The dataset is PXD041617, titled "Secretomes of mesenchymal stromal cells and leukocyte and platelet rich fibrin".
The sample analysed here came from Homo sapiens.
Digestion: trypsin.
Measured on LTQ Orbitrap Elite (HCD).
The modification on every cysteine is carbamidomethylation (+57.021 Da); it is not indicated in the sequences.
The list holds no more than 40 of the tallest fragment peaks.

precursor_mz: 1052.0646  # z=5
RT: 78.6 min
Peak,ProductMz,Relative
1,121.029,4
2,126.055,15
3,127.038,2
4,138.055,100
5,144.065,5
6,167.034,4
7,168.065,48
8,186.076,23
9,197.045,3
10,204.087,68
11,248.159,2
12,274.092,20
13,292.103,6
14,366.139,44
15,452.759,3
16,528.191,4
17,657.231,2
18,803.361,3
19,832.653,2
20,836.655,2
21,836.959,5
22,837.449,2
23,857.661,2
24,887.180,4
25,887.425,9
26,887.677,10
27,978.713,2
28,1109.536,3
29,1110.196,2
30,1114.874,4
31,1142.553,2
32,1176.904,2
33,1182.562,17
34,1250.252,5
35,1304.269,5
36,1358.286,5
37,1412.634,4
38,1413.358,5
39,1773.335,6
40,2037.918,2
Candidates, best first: unidentified